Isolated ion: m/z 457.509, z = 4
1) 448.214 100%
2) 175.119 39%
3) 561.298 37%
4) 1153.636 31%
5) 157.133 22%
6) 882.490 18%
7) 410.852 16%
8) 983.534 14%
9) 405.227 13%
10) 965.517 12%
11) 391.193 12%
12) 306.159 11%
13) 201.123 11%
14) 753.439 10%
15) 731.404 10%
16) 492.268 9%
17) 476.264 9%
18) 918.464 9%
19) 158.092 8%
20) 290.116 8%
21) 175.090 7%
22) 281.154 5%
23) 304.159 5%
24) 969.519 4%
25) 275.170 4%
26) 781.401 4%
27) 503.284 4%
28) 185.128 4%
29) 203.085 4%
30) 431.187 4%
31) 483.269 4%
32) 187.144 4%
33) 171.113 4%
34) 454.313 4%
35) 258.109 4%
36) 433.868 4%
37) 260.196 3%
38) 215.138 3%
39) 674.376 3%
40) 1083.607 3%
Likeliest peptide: ALIRPMAETLGLLGSER [99%]
Modifications: none; Matched intensity: 78%; Bonds covered: 12 of 16; Precursor neutral mass: 1826.007 Da; Residues the ladder does not order: A1-L2, I3-R4, P5-A7
Marked peaks:
1) 448.214 100% y4
2) 175.119 39% y1
3) 561.298 37% y5
4) 1153.636 31% b11
5) 157.133 22% a2
6) 882.490 18% b8
7) 410.852 16% ?
8) 983.534 14% b9
9) 405.227 13% ?
10) 965.517 12% b9-H2O
11) 391.193 12% y3
12) 306.159 11% ?
13) 201.123 11% ?
14) 753.439 10% b7
15) 731.404 10% y7
16) 492.268 9% b9²⁺
17) 476.264 9% ?
18) 918.464 9% ?
19) 158.092 8% y1-NH3
20) 290.116 8% ?
21) 175.090 7% int MA-CO
22) 281.154 5% y5²⁺
23) 304.159 5% y2
24) 969.519 4% ?
25) 275.170 4% ?
26) 781.401 4% ?
27) 503.284 4% ?
28) 185.128 4% b2
29) 203.085 4% int MA
30) 431.187 4% y4-NH3
31) 483.269 4% b9-H2O²⁺
32) 187.144 4% int TL-CO
33) 171.113 4% int LG
34) 454.313 4% b4
35) 258.109 4% ?
36) 433.868 4% ?
37) 260.196 3% ?
38) 215.138 3% int TL
39) 674.376 3% y6
40) 1083.607 3% ?

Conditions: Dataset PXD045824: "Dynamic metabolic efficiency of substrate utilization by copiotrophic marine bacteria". The study's record names Alteromonas macleodii and Ruegeria pomeroyi DSS-3. Digestion was done with trypsin. Instrument of acquisition: Orbitrap Fusion.